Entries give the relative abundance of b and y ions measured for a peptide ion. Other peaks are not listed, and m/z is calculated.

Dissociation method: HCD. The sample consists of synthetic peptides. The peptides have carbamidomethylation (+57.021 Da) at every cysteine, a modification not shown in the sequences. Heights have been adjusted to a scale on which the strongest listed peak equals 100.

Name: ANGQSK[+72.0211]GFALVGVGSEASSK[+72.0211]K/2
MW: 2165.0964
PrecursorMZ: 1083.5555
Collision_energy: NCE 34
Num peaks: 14
147.113 23 y1
186.087 15 b2
243.109 22 b3
347.229 19 y2
434.261 26 y3
521.293 30 y4
592.330 22 y5
865.426 85 y8
964.495 18 y9
1021.516 100 y10
1120.584 30 y11
1233.668 20 y12
1304.706 40 y13
1508.796 26 y15

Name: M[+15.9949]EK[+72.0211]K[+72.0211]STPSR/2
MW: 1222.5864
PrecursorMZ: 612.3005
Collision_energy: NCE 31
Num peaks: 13
175.119 99 y1
262.151 23 y2
277.085 14 b2
359.204 100 y3
433.202 8 b6++
460.251 23 y4
474.261 35 y7++
477.201 63 b3
547.283 96 y5
677.317 20 b4
747.400 83 y6
947.516 55 y7
1076.558 5 y8

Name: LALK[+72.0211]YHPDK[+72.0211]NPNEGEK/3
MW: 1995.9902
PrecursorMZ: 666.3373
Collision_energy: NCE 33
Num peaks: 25
147.113 17 y1
185.128 52 b2
276.155 3 y2
298.213 2 b3
333.177 22 y3
337.161 5 y6++
462.219 8 y4
494.241 1 y8++
576.262 5 y5
600.281 16 y10++
668.810 17 y11++
673.315 50 y6
750.342 14 y12++
787.358 14 y7
798.451 3 b6
850.400 39 y13++
906.942 56 y14++
942.460 41 y15++
987.474 17 y8
1102.501 10 y9
1199.554 100 y10
1324.690 2 b10
1336.613 11 y11
1499.676 9 y12
1699.792 2 y13

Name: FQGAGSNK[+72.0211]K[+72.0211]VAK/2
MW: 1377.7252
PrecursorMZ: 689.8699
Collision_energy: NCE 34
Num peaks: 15
147.113 14 y1
218.150 18 y2
276.134 36 b2
317.218 10 y3
333.156 24 b3
404.193 3 b4
517.334 12 y4
717.451 8 y5
831.493 8 y6
862.405 2 b8
918.525 9 y7
975.547 35 y8
1046.584 13 y9
1062.521 1 b9
1103.605 100 y10

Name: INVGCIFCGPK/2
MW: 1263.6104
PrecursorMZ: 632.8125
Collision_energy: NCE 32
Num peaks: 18
147.113 31 y1
228.134 100 b2
244.166 6 y2
301.187 23 y3
327.203 11 b3
461.218 16 y4
544.255 6 b5
576.270 4 y10++
608.286 26 y5
721.370 18 y6
804.407 1 b7
881.401 20 y7
938.422 84 y8
964.438 2 b8
1021.459 4 b9
1037.491 52 y9
1118.512 1 b10
1151.534 15 y10

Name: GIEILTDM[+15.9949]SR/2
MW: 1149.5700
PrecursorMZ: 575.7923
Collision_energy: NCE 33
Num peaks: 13
171.113 99 b2
175.119 39 y1
262.151 9 y2
300.155 77 b3
369.676 3 y6++
409.186 18 y3
413.239 20 b4
524.213 31 y4
625.261 89 y5
738.345 100 y6
851.429 38 y7
889.434 4 b8
980.472 26 y8